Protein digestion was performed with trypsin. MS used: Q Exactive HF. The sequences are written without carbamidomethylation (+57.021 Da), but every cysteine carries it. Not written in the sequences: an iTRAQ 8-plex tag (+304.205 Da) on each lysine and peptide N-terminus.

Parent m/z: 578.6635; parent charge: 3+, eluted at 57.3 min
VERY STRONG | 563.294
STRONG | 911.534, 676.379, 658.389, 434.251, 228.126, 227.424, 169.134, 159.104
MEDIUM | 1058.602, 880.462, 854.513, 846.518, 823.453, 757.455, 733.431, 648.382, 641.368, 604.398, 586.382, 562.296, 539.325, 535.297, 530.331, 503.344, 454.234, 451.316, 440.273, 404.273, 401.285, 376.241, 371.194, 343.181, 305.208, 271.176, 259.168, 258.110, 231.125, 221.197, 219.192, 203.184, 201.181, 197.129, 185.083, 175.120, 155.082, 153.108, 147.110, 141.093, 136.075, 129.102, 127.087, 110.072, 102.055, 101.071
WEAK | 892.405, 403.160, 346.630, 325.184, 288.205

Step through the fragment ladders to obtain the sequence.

Precursor at m/z 578.6635 and 3+, hence neutral mass 1732.969 Da.

The y ladder begins at 19.018 (water plus a proton) and is read from the C-terminus:
y1 175.120: +156.102 = R
y2 288.205: +113.085 = L/I
y3 401.285: +113.080 = L/I
y4 530.331: +129.046 = E
y5 658.389: +128.058 = Q
y6 757.455: +99.066 = V
y7 854.513: +97.058 = P
y8 911.534: +57.021 = G
y9 1058.602: +147.068 = F
Remainder from the last y ion to MH+: 675.37 = an unread stretch

In the b series, reading runs from the N-terminus and begins at a proton (1.007):
b1 434.251: +433.244 = E with the terminal +304.21
b2 563.294: +129.043 = E
b3 676.379: +113.085 = L/I
b4 823.453: +147.074 = F
b5 880.462: +57.009 = G

The peptide in the match is EEIFGPVQEILR, at 1732.967 Da by calculation. Note that the steps do not separate L from I.

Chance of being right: 0.99
Annotated peaks: y1 at 175.12 | y2 at 288.21 | y3 at 401.29 | y4 at 530.33 | y5 at 658.39 | y6 at 757.46 | y7 at 854.51 | y8 at 911.53 | y9 at 1058.60 | b1 at 434.25 | b2 at 563.29 | b3 at 676.38 | b4 at 823.45 | b5 at 880.46 | y2-NH3 at 271.18 | y5-NH3 at 641.37 | a2 at 535.30 | a3 at 648.38 | internal GP-CO at 127.09 | internal GP at 155.08 | internal PV-CO at 169.13 | internal PV at 197.13 | internal QE at 258.11 | internal QEI at 371.19 | Q immonium at 101.07 | E immonium at 102.06